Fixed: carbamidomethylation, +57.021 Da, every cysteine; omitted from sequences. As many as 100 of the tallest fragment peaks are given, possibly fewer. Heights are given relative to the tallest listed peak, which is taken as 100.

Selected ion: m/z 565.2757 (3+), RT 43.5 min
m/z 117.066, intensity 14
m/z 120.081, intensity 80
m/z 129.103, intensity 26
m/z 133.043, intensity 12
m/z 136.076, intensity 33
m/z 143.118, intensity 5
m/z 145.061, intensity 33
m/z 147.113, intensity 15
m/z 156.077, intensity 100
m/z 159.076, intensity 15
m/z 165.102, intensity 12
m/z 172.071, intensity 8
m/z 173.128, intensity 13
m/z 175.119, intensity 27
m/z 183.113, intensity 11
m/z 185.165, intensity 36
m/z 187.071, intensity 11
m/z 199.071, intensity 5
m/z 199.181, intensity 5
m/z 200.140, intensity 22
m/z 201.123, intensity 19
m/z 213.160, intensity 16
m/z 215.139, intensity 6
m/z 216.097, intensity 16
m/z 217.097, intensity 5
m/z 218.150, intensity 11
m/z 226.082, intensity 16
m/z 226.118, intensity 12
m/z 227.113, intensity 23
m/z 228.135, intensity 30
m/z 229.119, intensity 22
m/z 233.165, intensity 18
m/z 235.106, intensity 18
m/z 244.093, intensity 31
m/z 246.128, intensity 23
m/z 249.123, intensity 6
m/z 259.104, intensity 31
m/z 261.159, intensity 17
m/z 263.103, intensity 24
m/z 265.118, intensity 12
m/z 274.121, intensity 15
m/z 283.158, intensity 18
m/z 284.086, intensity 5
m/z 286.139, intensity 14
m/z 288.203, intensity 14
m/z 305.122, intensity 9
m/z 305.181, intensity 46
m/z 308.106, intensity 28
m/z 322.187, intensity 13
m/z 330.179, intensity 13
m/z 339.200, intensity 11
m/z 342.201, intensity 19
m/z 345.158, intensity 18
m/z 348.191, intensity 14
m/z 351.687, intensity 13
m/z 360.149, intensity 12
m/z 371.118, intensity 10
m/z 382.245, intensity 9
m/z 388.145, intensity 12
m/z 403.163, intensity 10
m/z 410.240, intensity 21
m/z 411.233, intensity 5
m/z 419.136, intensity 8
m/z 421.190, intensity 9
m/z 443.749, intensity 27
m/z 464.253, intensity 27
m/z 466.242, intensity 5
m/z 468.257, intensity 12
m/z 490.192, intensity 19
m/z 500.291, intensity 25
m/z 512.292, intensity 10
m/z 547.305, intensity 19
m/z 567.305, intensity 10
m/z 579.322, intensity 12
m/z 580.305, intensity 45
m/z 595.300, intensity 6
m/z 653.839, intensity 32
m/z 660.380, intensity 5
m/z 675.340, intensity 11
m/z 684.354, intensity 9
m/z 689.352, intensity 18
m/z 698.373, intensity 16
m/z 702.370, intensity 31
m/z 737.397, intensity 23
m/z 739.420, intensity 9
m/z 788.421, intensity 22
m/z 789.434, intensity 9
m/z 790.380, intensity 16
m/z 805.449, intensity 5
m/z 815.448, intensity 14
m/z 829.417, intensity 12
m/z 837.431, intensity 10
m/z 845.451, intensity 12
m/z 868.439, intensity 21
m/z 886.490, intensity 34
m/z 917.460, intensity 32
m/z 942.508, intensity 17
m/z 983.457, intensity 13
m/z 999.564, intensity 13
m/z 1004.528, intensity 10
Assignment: SGNEFCIALHPGALAH (confident, 99%)
Modified residues: only the fixed ones | Chemical formula: C74H112N22O22S | Calculated monoisotopic mass: 1692.8042 Da | Matched intensity: 38% | Bond coverage: 13 of 15 | Taxon: Psylliodes chrysocephalus | Neutral mass: 1692.805 Da | Termini: one end was not made by the enzyme | Order taken from the database: S1-G2, A13-L14
Fragment ions: a2 at 117.066 | imm F at 120.081 | imm C(cam) at 133.043 | b2 at 145.061 | y1 at 156.077 | internal PGA at 226.118 | y2 at 227.113 | b3 at 259.104 | y6^2 at 283.158 | y3-H2O at 322.187 | internal PGAL at 339.200 | internal CIA at 345.158 | y7^2 at 351.687 | a4 at 360.149 | b4-NH3 at 371.118 | b4 at 388.145 | internal PGALA at 410.240 | y4 at 411.233 | internal FCI at 421.190 | y9^2 at 443.749 | y5 at 468.257 | y10^2 at 500.291 | y11^2 at 580.305 | y12^2 at 653.839 | y7 at 702.370 | y8 at 815.448 | y9 at 886.490 | y10 at 999.564

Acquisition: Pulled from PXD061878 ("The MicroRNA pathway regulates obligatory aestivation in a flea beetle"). Origin (species): Psylliodes chrysocephalus. Sample details: material: whole body, adult females (pool of 4). Peptides were generated by digestion with trypsin. Which instrument and fragmentation? Q Exactive and HCD.